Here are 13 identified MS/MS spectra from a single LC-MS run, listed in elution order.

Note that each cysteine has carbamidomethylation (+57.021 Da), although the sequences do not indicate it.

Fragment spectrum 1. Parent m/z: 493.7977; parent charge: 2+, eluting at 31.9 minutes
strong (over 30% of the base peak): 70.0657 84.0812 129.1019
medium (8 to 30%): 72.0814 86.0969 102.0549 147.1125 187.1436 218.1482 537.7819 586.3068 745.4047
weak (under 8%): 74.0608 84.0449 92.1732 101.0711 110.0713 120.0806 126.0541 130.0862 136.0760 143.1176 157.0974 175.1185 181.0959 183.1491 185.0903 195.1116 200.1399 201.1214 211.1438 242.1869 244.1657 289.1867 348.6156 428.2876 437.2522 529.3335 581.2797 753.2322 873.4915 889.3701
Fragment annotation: 70.0657 = P immonium | 74.0608 = T immonium | 84.0812 = K-NH3 immonium | 86.0969 = L/I immonium | 129.1019 = y1-H2O | 130.0862 = y1-NH3 | 147.1125 = y1 | 200.1399 = y2-H2O | 201.1214 = y2-NH3 | 218.1482 = y2 | 242.1869 = b2 | 428.2876 = y4 | 437.2522 = y8^2+ | 529.3335 = y5 | 745.4047 = y7 | 873.4915 = y8
Potential peptides:
* IKTDTPIAK [near certain]
Modifications: none
Formula: C44H79N11O14

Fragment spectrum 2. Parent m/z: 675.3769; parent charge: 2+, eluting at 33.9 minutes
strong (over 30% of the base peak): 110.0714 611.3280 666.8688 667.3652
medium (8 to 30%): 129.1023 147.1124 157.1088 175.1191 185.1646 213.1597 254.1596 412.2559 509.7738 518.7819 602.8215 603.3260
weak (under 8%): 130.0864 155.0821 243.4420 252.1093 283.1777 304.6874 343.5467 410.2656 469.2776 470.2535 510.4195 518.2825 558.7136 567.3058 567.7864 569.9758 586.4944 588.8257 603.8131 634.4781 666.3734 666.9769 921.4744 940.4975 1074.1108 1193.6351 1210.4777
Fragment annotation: 129.1023 = y1-H2O | 130.0864 = y1-NH3 | 147.1124 = y1 | 254.1596 = b2 | 410.2656 = b3 | 412.2559 = y4 | 469.2776 = y5 | 509.7738 = b9-NH3^2+ | 518.2825 = b9^2+ | 666.3734 = precursor-H2O^2+ | 666.8688 = precursor-NH3^2+ | 667.3652 = precursor-NH3^2+ iso1 | 921.4744 = b8-NH3 | 940.4975 = y9 | 1193.6351 = y11
Potential peptides:
* RPRPTICGPPAK [near certain]
Modifications: only the fixed ones
Formula: C58H100N20O15S

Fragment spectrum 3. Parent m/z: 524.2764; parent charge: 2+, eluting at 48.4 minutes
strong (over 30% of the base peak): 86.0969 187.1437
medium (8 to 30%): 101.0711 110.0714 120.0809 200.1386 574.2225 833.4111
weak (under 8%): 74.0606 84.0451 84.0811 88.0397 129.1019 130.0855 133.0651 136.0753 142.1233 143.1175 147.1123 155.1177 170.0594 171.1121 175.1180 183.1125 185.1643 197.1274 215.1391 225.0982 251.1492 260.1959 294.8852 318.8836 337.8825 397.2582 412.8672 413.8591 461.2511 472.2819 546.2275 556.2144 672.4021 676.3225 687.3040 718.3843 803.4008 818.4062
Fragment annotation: 74.0606 = a1 | 84.0811 = K-NH3 immonium | 86.0969 = L/I immonium | 88.0397 = D immonium | 110.0714 = H immonium | 120.0809 = F immonium | 129.1019 = y1-H2O | 130.0855 = y1-NH3 | 147.1123 = y1 | 187.1437 = a2 | 197.1274 = b2-H2O | 215.1391 = b2 | 225.0982 = internal SH | 251.1492 = internal HL | 260.1959 = y2 | 397.2582 = y3 | 718.3843 = y6 | 833.4111 = y7
Potential peptides:
* TIDSFSHLK [near certain]
Modifications: none
Formula: C47H74N12O15

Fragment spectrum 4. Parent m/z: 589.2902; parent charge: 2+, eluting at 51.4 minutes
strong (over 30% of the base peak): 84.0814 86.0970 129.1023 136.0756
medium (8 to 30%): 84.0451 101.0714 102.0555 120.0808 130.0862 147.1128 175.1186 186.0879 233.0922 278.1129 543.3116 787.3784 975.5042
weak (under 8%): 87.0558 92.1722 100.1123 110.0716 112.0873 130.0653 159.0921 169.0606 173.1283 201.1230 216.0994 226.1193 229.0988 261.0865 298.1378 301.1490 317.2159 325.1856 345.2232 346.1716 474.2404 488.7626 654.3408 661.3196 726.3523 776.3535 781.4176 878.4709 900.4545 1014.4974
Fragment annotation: 84.0451 = E-H2O immonium | 84.0814 = K-NH3 immonium | 86.0970 = L/I immonium | 87.0558 = N immonium | 102.0555 = E immonium | 129.1023 = y1-H2O | 130.0862 = y1-NH3 | 136.0756 = Y immonium | 147.1128 = y1 | 261.0865 = b2-NH3 | 278.1129 = b2 | 298.1378 = internal PEA | 317.2159 = y3 | 543.3116 = y5 | 654.3408 = y6-H2O | 787.3784 = y7 | 900.4545 = y8 | 1014.4974 = y9
Potential peptides:
* YNIDEPEAVK [near certain]
Modifications: none
Formula: C52H80N12O19

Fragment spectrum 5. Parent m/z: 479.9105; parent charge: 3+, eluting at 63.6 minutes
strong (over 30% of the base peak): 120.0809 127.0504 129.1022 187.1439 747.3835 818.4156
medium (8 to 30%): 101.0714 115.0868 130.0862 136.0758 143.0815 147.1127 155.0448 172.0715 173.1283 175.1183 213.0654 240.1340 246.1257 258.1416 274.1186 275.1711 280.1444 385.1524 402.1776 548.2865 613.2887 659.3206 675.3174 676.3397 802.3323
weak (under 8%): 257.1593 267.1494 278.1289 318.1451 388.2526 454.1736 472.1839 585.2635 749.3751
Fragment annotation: 101.0714 = Q immonium | 115.0868 = internal AA-CO | 120.0809 = F immonium | 129.1022 = y1-H2O | 130.0862 = y1-NH3 | 143.0815 = internal AA | 147.1127 = y1 | 155.0448 = b2-NH3 | 172.0715 = b2 | 257.1593 = y2-H2O | 258.1416 = y2-NH3 | 275.1711 = y2 | 388.2526 = y3 | 402.1776 = b4-H2O | 548.2865 = y4 | 659.3206 = y5-NH3 | 676.3397 = y5 | 747.3835 = y6 | 818.4156 = y7
Potential peptides:
* GNFTSIAAQCLQK [near certain]
Modifications: only the fixed ones
Formula: C61H100N18O20S

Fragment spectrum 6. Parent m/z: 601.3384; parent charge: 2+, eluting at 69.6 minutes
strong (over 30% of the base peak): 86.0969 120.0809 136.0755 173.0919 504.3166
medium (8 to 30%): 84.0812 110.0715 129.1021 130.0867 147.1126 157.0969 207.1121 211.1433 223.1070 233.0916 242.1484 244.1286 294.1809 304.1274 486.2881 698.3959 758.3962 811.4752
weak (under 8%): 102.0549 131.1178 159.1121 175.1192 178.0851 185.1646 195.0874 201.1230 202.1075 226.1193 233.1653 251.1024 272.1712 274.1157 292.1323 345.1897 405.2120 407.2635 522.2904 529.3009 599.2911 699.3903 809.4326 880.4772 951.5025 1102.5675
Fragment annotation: 84.0812 = K-NH3 immonium | 86.0969 = L/I immonium | 110.0715 = H immonium | 120.0809 = F immonium | 129.1021 = a2 | 130.0867 = y1-NH3 | 147.1126 = y1 | 157.0969 = b2 | 195.0874 = internal GH | 211.1433 = internal PI | 226.1193 = b3-H2O | 244.1286 = b3 | 294.1809 = y2 | 405.2120 = internal GSFL | 407.2635 = y3 | 504.3166 = y4 | 698.3959 = y6 | 811.4752 = y7
Potential peptides:
* VGSFLGHPIFK [near certain]
Modifications: none
Formula: C59H88N14O13

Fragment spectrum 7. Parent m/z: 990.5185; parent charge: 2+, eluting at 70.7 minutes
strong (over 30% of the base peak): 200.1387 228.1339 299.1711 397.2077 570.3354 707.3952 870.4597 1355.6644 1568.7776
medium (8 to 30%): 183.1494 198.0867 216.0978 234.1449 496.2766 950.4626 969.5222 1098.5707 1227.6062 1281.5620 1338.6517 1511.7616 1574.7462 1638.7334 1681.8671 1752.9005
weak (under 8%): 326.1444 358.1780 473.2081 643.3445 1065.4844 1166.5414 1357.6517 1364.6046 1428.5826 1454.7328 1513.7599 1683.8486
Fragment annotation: 200.1387 = a2 | 228.1339 = b2 | 299.1711 = b3 | 570.3354 = y5 | 707.3952 = y6 | 870.4597 = y7 | 969.5222 = y8 | 1098.5707 = y9 | 1227.6062 = y10 | 1338.6517 = y11-NH3 | 1355.6644 = y11 | 1454.7328 = y12 | 1511.7616 = y13 | 1568.7776 = y14 | 1681.8671 = y15 | 1752.9005 = y16
Potential peptides:
* NIAIGGVQEEVYHPNALR [near certain]
Modifications: none
Formula: C87H138N26O27
Protein's organism: Arabidopsis thaliana

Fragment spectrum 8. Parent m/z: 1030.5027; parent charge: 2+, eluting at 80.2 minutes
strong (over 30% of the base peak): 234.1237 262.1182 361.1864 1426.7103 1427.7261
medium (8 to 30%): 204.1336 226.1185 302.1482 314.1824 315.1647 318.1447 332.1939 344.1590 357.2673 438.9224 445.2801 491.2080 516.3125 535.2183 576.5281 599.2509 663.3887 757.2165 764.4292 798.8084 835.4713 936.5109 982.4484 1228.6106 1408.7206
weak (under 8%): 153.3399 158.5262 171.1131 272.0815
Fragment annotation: 204.1336 = y2 | 234.1237 = a2 | 262.1182 = b2 | 314.1824 = y3-H2O | 315.1647 = y3-NH3 | 332.1939 = y3 | 344.1590 = b3-NH3 | 361.1864 = b3 | 445.2801 = y4 | 516.3125 = y5 | 663.3887 = y6 | 764.4292 = y7 | 835.4713 = y8 | 936.5109 = y9 | 1228.6106 = y11 | 1408.7206 = y13-H2O | 1426.7103 = y13 | 1427.7261 = y13 iso1
Potential peptides:
* NFVDGTPTYETATFAIQGK [near certain]
Modifications: none
Formula: C93H138N22O31

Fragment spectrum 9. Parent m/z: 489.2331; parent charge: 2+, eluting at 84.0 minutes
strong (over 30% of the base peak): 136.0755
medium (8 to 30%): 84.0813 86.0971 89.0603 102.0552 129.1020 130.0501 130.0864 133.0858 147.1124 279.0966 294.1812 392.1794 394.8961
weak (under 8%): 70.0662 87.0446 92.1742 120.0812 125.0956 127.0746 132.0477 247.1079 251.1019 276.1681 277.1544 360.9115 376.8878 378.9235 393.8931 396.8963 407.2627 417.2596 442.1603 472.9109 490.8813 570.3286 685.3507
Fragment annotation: 84.0813 = K-NH3 immonium | 86.0971 = L/I immonium | 102.0552 = a1 | 120.0812 = F immonium | 129.1020 = y1-H2O | 130.0501 = b1 | 130.0864 = y1-NH3 | 136.0755 = Y immonium | 147.1124 = y1 | 251.1019 = internal YD-CO | 276.1681 = y2-H2O | 277.1544 = y2-NH3 | 279.0966 = internal YD | 294.1812 = y2 | 392.1794 = internal DYL | 407.2627 = y3 | 442.1603 = internal YDY | 570.3286 = y4 | 685.3507 = y5
Potential peptides:
* (ac)-SYDYLFK [near certain]
Modifications: acetylation on the N-terminus
Formula: C48H64N8O14
Protein's organism: Arabidopsis thaliana

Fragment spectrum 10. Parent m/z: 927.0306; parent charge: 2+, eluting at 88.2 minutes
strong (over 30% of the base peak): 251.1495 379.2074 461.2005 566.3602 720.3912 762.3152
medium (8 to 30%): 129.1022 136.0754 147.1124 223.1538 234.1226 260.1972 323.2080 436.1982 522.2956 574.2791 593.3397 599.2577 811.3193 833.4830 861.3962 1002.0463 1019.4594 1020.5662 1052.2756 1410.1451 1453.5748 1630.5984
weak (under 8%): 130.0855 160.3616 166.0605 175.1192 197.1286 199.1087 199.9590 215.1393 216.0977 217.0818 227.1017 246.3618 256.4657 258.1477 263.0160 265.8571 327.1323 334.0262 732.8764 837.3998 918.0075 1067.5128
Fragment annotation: 129.1022 = y1-H2O | 130.0855 = y1-NH3 | 147.1124 = y1 | 197.1286 = internal TL-H2O | 199.1087 = internal PT | 215.1393 = internal TL | 216.0977 = internal TN | 223.1538 = a2 | 251.1495 = b2 | 260.1972 = y2 | 379.2074 = b3 | 461.2005 = internal PTFD | 522.2956 = y4 | 593.3397 = b5 | 720.3912 = y6 | 833.4830 = y7
Potential peptides:
* LHQTLTNIVIPTFDIK [near certain]
Modifications: none
Formula: C86H141N21O24

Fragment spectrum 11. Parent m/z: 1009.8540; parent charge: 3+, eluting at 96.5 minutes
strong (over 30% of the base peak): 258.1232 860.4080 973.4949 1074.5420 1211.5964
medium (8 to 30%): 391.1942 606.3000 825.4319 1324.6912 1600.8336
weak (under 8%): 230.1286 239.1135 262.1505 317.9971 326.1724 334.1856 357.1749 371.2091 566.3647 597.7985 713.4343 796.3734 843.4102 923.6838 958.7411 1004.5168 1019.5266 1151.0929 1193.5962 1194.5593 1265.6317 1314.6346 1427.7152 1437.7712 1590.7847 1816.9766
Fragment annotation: 230.1286 = a2 | 239.1135 = internal HT | 258.1232 = b2 | 262.1505 = y2 | 357.1749 = internal IEN | 371.2091 = b3 | 391.1942 = y3 | 597.7985 = y11-NH3^2+ | 606.3000 = y11^2+ | 860.4080 = y8 | 973.4949 = y9 | 1019.5266 = b18-NH3^2+ | 1074.5420 = y10 | 1151.0929 = y21^2+ | 1193.5962 = y11-H2O | 1194.5593 = y11-NH3 | 1211.5964 = y11 | 1314.6346 = b12 | 1324.6912 = y12 | 1427.7152 = b13 | 1437.7712 = y13 | 1590.7847 = b14 | 1600.8336 = y14
Potential peptides:
* WAIENLADKGDTIYIIHTLPLSGDESR [near certain]
Modifications: none
Formula: C135H211N35O44

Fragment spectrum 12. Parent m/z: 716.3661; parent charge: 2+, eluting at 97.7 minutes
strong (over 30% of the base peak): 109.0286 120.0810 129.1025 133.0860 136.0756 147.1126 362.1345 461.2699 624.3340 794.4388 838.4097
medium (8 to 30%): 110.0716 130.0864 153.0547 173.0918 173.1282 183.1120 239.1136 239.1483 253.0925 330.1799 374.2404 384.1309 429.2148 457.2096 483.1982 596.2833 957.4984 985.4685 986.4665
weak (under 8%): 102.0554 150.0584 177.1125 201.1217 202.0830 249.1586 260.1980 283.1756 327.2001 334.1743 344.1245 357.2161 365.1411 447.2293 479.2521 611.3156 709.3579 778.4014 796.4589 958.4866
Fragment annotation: 129.1025 = y1-H2O | 130.0864 = y1-NH3 | 136.0756 = Y immonium | 147.1126 = y1 | 260.1980 = y2 | 334.1743 = internal LYG | 344.1245 = b3-H2O | 357.2161 = y3-NH3 | 362.1345 = b3 | 374.2404 = y3 | 457.2096 = b4-H2O | 461.2699 = y4 | 479.2521 = y8^2+ | 624.3340 = y5 | 794.4388 = y7 | 957.4984 = y8
Potential peptides:
* (pyro)-QYSLYGLYSNLK [very likely]
Modifications: cyclisation to pyroglutamate on the N-terminus
Formula: C68H98N14O20

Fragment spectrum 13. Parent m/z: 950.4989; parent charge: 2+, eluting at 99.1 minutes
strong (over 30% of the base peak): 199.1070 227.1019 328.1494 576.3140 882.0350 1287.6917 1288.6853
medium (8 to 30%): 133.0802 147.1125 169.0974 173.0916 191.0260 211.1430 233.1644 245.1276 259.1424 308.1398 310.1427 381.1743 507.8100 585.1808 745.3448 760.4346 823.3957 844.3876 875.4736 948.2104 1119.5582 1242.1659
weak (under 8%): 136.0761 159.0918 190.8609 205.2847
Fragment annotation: 147.1125 = y1 | 173.0916 = b2 | 328.1494 = internal PET | 576.3140 = y5 | 760.4346 = y7 | 875.4736 = y8 | 1287.6917 = y12 | 1288.6853 = y12 iso1
Potential peptides:
* ATLPETPAMIDLAANMIK [very likely]
Modifications: none
Formula: C83H142N20O26S2

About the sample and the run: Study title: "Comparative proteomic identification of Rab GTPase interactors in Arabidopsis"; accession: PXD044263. Sample species: Arabidopsis thaliana. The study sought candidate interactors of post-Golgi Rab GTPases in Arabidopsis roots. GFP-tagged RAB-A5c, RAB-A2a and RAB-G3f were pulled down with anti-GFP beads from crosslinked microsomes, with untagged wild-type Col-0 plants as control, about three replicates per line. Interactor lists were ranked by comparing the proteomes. Recorded for this sample: strain: Col-0; material: roots; treatment: naphthyl acetic acid; dose: 5 µM; time: 3 days after treatment (17 days growth); medium: 0.3x Murashige and Skoog, 1% sucrose, liquid; extract: anti-GFP co-immunoprecipitation of crosslinked microsomes. The protein sample was treated with trypsin for digestion. Spectra were acquired on Q Exactive.